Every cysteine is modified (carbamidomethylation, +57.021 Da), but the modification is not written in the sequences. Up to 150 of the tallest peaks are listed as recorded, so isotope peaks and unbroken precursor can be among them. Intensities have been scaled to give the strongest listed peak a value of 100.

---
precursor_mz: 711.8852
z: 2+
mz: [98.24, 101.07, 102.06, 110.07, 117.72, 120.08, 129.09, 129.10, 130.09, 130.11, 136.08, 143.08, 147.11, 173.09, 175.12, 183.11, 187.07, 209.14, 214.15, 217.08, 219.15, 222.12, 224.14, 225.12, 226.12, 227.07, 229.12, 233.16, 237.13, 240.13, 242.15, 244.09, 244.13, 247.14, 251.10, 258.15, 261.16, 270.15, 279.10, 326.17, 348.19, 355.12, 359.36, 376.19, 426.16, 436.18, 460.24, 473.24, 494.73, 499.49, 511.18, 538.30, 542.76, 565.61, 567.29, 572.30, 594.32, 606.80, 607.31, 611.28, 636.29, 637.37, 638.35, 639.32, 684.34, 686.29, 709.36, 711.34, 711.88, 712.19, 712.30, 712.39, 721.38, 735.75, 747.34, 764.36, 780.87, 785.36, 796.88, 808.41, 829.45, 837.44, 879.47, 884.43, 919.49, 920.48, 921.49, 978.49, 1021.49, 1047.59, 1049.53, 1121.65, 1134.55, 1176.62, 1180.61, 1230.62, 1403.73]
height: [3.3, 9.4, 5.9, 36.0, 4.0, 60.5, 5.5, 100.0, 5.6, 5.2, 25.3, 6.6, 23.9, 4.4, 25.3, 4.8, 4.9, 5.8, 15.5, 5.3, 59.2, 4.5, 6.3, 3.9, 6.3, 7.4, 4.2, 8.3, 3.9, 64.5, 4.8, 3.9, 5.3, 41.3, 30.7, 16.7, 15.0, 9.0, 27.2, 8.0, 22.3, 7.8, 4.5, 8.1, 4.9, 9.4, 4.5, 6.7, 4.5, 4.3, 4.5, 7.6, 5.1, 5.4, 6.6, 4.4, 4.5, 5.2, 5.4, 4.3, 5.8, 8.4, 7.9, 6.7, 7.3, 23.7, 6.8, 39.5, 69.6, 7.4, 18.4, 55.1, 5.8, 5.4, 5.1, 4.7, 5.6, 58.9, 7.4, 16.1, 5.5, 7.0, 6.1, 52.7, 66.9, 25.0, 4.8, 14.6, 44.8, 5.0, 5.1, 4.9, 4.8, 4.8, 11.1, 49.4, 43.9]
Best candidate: FVEKPEVFVSNK
Probability: 99%
Modifications: none
Theoretical neutral mass: 1421.7555 Da
Matched intensity: 31%
Backbone bonds with an ion: 8 of 11
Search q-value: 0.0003
Protein: mannose-1-phosphate guanylyltransferase (NEMVEDRAFT_v1g162365, A7RT58)
Residues: 159-170
Protein's organism: Nematostella vectensis
Ions assigned:
mz,ion
147.11,y1
261.16,y2
348.19,y3
594.32,y5
919.49,y8
460.24,y8^2+
1047.59,y9
1176.62,y10
638.35,y11^2+
247.14,b2
376.19,b3
829.45,b7
538.30,b9^2+
129.10,y1-H2O
130.09,y1-NH3
244.13,y2-NH3
219.15,a2
326.17,int(PEV)
473.24,int(PEVF)
102.06,immonium E
120.08,immonium F
130.11,y1-H2O iso1

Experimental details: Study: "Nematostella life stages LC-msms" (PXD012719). The biological material was derived from Nematostella vectensis. The digest was prepared with trypsin. These spectra were measured on Q Exactive. Fragment m/z values are singly charged equivalents where a charge could be assigned, and as recorded otherwise.